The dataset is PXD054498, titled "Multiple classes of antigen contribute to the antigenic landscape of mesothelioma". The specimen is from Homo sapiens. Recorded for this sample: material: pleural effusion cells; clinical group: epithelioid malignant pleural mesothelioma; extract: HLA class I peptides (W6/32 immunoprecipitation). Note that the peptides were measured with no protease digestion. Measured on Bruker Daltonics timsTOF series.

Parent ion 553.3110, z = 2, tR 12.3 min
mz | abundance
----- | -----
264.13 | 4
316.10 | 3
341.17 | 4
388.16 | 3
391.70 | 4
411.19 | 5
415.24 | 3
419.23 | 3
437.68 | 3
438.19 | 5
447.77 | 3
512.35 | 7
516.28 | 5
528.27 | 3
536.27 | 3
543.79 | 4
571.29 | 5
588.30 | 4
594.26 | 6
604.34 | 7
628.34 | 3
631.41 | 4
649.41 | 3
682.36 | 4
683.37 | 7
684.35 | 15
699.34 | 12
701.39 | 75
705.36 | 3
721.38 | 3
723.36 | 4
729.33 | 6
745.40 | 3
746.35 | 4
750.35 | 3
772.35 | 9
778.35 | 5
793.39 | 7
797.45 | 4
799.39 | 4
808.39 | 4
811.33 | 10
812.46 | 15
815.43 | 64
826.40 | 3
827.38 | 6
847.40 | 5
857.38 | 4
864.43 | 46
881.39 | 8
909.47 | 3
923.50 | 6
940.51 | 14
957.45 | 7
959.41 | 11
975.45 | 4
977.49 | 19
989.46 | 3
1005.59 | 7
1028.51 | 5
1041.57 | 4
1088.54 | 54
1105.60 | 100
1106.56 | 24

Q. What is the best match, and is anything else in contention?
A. KIAAKHYQF
Posterior probability: 99%

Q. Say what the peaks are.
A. p = 1105.60, y(7) = 864.43, y(8) = 977.49, b(7) = 812.46, b(8) = 940.51, b(5) = 512.35, y(6) = 793.39, y(4) = 594.26, b(8)-NH3 = 923.50, y(7)-NH3 = 847.40, b(6)-H2O = 631.41, b(6) = 649.41

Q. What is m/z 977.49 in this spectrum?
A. The identity of the m/z 977.49 peak is y(8): the last 8 residues (IAAKHYQF), charge 1+.

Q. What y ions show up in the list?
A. y4, y6, y7 and y8.

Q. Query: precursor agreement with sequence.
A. We calculate m/z 553.3113, so the error is -0.5 ppm.

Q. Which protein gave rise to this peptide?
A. Programmed cell death 6-interacting protein (PDCD6IP, Q8WUM4), residues 147 to 155.